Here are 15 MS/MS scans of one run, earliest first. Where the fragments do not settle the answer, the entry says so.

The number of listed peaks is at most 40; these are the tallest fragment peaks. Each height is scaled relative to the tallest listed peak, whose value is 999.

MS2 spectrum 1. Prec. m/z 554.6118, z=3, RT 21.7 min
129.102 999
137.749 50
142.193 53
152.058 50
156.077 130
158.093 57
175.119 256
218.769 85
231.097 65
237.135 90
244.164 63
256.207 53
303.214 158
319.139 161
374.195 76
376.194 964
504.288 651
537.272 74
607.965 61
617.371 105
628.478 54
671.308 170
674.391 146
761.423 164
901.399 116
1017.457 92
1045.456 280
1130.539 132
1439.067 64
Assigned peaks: 175.119 = y1 | 376.194 = y4 | 504.288 = y5 | 617.371 = y6 | 674.391 = y7 | 761.423 = y8 | 671.308 = b6 | 901.399 = b8 | 1045.456 = b10 | 158.093 = y1-NH3 | 1017.457 = a10 | 231.097 = int ET
Possible identities:
1) AQDRAETESGIKGSGR | 90%

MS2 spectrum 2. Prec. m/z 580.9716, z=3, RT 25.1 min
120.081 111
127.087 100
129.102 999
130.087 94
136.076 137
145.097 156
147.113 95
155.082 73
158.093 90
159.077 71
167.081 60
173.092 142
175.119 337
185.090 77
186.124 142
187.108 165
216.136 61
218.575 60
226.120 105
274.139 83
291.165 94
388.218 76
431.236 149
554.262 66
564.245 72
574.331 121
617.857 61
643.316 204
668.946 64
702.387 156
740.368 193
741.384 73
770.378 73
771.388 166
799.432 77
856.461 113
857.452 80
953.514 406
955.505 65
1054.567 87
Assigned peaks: 175.119 = y1 | 574.331 = y5 | 702.387 = y7 | 799.432 = y8 | 856.461 = y9 | 953.514 = y10 | 1054.567 = y11 | 173.092 = b2 | 158.093 = y1-NH3 | 155.082 = b2-H2O | 770.378 = b9-H2O | 145.097 = a2 | 226.120 = int PGA | 388.218 = int GTKT
Possible identities:
1) ATGGNGTKTPGPGAQSALR | 90%

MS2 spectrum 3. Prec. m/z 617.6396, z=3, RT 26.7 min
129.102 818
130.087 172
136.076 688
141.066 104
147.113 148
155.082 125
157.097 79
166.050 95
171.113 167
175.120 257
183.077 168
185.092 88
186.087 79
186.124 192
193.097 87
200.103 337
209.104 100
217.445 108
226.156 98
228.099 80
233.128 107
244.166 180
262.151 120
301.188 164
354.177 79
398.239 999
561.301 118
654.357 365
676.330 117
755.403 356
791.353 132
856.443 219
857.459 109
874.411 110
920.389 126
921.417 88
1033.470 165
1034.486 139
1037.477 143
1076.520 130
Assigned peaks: 147.113 = y1 | 244.166 = y2 | 301.188 = y3 | 398.239 = y4 | 654.357 = y7 | 755.403 = y8 | 856.443 = y9 | 129.102 = y1-H2O | 130.087 = y1-NH3 | 226.156 = y2-H2O | 228.099 = b3-CH4SO | 155.082 = int PG | 171.113 = int IG | 186.087 = int GQ | 186.124 = int GK | 200.103 = int AQ | 354.177 = int GAQP | 136.076 = imm Y
Possible identities:
1) SGM[Oxidation]GQGKIGYTTGAQPGPK | 90%

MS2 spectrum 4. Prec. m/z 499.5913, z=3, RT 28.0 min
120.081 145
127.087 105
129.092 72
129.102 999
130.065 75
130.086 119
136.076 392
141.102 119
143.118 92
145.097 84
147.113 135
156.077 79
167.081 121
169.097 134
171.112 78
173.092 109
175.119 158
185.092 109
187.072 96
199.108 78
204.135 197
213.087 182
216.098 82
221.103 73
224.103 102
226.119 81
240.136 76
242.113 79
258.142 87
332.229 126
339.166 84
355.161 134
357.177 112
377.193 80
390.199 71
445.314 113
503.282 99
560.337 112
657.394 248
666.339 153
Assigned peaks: 147.113 = y1 | 204.135 = y2 | 332.229 = y3 | 445.314 = y4 | 560.337 = y5 | 657.394 = y6 | 199.108 = b2 | 357.177 = b4 | 129.102 = y1-H2O | 130.086 = y1-NH3 | 339.166 = b4-H2O | 171.112 = a2 | 258.142 = a3 | 226.119 = int PAG | 240.136 = int APA | 355.161 = int PAGE
Possible identities:
1) TPSAPAGEEPDLKGK | 99%

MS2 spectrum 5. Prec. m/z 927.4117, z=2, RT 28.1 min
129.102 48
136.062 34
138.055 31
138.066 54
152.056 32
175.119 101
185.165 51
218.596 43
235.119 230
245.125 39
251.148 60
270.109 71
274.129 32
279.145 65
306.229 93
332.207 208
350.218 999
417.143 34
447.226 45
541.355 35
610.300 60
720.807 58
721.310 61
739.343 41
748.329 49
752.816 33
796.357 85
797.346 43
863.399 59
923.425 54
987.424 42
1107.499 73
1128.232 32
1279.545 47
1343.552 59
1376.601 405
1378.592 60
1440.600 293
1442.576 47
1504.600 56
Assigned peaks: 175.119 = y1 | 447.226 = y4 | 610.300 = y5 | 739.343 = y6 | 987.424 = y8 | 1504.600 = y13 | 752.816 = y13²⁺ | 350.218 = b3 | 245.125 = y2-NH3 | 923.425 = y8-CH4SO | 1343.552 = y12-CH4SO | 720.807 = y13-CH4SO²⁺ | 332.207 = b3-H2O | 185.165 = a2 | 235.119 = int HP | 270.109 = int PGD | 417.143 = int PGDM[Oxidation] | 721.310 = y13-CH4SO²⁺+i
Possible identities:
1) VLHPGDM[Oxidation]TTM[Oxidation]EYNASR | 90%

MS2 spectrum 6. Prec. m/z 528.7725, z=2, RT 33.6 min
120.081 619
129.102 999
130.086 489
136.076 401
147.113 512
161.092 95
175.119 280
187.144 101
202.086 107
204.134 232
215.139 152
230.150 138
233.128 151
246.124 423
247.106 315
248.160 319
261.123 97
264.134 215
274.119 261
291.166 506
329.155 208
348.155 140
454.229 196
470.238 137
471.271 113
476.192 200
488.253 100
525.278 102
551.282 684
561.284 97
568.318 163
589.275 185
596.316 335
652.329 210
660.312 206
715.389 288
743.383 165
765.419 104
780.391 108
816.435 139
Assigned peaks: 147.113 = y1 | 204.134 = y2 | 291.166 = y3 | 454.229 = y4 | 551.282 = y5 | 652.329 = y6 | 765.419 = y7 | 129.102 = y1-H2O | 130.086 = y1-NH3 | 274.119 = b2-H2O | 488.253 = b4-H2O | 264.134 = a2 | 348.155 = int PYS | 136.076 = imm Y
Possible identities:
1) QYITPYSGK | 99%
Further peaks fit a co-eluting peptide: RGDM[Oxidation]IAFTK/2 at m/z 527.77, with 248.160 = y2 | 329.155 = b3 | 476.192 = b4 | 589.275 = b5 | 660.312 = b6

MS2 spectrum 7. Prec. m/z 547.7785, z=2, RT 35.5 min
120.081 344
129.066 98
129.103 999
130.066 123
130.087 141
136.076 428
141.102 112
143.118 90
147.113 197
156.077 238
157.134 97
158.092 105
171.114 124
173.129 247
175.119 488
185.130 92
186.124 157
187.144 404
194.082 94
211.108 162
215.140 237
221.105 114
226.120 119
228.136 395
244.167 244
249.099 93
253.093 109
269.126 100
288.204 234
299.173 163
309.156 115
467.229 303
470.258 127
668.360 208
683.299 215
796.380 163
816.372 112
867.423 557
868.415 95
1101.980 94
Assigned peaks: 175.119 = y1 | 467.229 = y3 | 683.299 = y5 | 796.380 = y6 | 867.423 = y7 | 228.136 = b2 | 299.173 = b3 | 158.092 = y1-NH3 | 211.108 = b2-NH3 | 136.076 = imm Y
Possible identities:
1) VQAITDYER | 99%

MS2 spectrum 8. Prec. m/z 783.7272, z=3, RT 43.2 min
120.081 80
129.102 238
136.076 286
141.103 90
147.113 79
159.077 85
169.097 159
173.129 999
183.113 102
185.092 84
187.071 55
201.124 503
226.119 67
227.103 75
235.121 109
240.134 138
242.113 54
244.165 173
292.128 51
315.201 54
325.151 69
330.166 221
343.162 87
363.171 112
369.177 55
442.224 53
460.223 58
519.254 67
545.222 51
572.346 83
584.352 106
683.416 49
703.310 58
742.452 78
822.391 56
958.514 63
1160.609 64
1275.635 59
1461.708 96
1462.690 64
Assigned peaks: 147.113 = y1 | 244.165 = y2 | 315.201 = y3 | 572.346 = y5 | 742.452 = y7 | 958.514 = y9 | 1160.609 = y11 | 1275.635 = y12 | 1461.708 = y14 | 201.124 = b2 | 330.166 = b3 | 129.102 = y1-H2O | 183.113 = b2-H2O | 173.129 = a2 | 141.103 = int AP-CO | 159.077 = int GT | 169.097 = int AP | 187.071 = int DA
Possible identities:
1) SIEVGTTTVDADTTTDAVKEAPK | 99%

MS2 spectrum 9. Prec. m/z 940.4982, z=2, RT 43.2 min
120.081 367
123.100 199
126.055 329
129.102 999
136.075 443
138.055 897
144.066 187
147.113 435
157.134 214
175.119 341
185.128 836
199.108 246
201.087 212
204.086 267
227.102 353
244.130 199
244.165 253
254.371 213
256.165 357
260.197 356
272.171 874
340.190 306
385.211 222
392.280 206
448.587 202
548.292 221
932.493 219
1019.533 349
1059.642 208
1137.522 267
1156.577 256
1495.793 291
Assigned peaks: 147.113 = y1 | 260.197 = y2 | 1019.533 = y10 | 1156.577 = y11 | 1495.793 = y14 | 185.128 = b2 | 256.165 = b3 | 385.211 = b4 | 932.493 = b9 | 129.102 = y1-H2O | 157.134 = a2 | 340.190 = int PEL
Possible identities:
1) LAAEPELHATSTGQDVIK | 90%

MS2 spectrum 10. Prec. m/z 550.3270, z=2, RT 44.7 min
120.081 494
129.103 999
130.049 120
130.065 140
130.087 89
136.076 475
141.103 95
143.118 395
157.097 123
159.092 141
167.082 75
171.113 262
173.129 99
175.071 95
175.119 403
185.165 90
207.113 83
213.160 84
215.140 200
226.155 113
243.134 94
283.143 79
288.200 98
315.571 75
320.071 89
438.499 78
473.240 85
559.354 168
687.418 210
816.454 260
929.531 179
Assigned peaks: 175.119 = y1 | 288.200 = y2 | 559.354 = y5 | 687.418 = y6 | 816.454 = y7 | 929.531 = y8 | 171.113 = b2 | 143.118 = a2
Possible identities:
1) AVLEQTAVLR | 99%

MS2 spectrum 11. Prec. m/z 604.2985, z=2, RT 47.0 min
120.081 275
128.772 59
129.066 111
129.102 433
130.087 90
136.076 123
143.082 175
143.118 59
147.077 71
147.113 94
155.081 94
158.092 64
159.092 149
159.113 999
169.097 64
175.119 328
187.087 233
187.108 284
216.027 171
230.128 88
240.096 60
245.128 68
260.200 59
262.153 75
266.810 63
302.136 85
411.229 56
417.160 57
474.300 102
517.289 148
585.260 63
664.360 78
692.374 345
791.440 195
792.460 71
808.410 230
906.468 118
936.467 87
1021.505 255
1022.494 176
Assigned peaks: 175.119 = y1 | 262.153 = y2 | 474.300 = y4 | 692.374 = y6 | 791.440 = y7 | 906.468 = y8 | 1021.505 = y9 | 187.108 = b2 | 302.136 = b3 | 417.160 = b4 | 158.092 = y1-NH3 | 245.128 = y2-NH3 | 169.097 = b2-H2O | 585.260 = b6-H2O | 159.113 = a2
Possible identities:
1) SVDDVSMLVSR | 90%

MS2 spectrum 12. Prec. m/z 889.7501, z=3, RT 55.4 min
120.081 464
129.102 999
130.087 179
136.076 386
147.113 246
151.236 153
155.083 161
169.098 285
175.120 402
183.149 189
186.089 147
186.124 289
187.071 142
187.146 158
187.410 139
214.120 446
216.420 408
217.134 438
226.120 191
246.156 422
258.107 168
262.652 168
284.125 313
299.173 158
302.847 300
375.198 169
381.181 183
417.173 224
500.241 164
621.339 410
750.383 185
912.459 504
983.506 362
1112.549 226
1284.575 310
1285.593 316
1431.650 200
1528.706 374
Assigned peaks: 175.120 = y1 | 246.156 = y2 | 375.198 = y3 | 621.339 = y5 | 912.459 = y7 | 983.506 = y8 | 1112.549 = y9 | 1284.575 = y11 | 1431.650 = y12 | 1528.706 = y13 | 214.120 = b2 | 186.124 = a2 | 155.083 = int PG | 186.089 = int NA | 187.071 = int EG | 226.120 = int QP | 258.107 = int EQ | 284.125 = int PGE | 381.181 = int PGEP | 120.081 = imm F | 136.076 = imm Y
Possible identities:
1) VNAEGKEQPGEPFGDEAYQFVEAR | 90%

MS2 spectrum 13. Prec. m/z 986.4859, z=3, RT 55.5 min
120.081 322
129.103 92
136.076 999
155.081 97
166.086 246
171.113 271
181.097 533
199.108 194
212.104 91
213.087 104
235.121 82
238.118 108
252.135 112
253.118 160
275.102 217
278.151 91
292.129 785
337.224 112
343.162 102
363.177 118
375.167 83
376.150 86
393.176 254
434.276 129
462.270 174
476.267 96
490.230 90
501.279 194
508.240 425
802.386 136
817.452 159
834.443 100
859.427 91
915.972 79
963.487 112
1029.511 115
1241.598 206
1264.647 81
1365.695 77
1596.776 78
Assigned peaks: none
Possible identities: no confident match

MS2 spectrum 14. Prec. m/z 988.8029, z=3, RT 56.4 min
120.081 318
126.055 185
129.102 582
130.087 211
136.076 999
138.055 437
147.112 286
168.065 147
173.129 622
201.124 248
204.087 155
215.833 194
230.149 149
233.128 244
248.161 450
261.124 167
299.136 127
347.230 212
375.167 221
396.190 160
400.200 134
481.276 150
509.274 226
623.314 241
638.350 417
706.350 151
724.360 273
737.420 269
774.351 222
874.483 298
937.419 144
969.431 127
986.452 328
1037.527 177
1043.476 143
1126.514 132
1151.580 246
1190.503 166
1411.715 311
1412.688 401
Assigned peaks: 147.112 = y1 | 248.161 = y2 | 347.230 = y3 | 638.350 = y5 | 737.420 = y6 | 874.483 = y7 | 1037.527 = y8 | 1151.580 = y9 | 1411.715 = y11 | 706.350 = y11²⁺ | 201.124 = b2 | 129.102 = y1-H2O | 130.087 = y1-NH3 | 230.149 = y2-H2O | 173.129 = a2 | 233.128 = int YP-CO | 261.124 = int YP | 299.136 = int PSN | 375.167 = int PYN | 396.190 = int PPSN | 400.200 = int YHV | 509.274 = int PPSNL | 623.314 = int PPSNLN | 120.081 = imm F | 136.076 = imm Y
Possible identities:
1) SLPPSNLNTFDGM[Oxidation]YPYNYHVYQVTK | 90%

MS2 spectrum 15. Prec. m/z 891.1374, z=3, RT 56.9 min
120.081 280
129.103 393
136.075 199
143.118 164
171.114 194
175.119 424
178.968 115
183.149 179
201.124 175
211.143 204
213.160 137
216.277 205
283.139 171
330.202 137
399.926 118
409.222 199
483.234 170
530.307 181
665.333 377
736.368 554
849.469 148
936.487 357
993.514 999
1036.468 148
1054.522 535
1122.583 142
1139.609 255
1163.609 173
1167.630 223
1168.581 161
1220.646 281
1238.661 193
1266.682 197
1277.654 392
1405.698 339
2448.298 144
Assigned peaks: 175.119 = y1 | 409.222 = y3 | 665.333 = y5 | 736.368 = y6 | 849.469 = y7 | 936.487 = y8 | 993.514 = y9 | 1163.609 = y11 | 1220.646 = y12 | 1277.654 = y13 | 1405.698 = y15 | 1054.522 = b11 | 1167.630 = b12 | 1266.682 = b13 | 483.234 = b5-H2O | 1139.609 = a12 | 143.118 = int VA-CO | 171.114 = int VA | 201.124 = int TV | 213.160 = int IV | 283.139 = int PGQ | 136.075 = imm Y
Possible identities:
1) ESGARPGQTVAIVGAGGGLGSLAQQYAR | 90%

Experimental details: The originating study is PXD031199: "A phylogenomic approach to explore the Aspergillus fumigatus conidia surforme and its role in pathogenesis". Protein digestion was performed with trypsin. These spectra were measured on Q Exactive HF.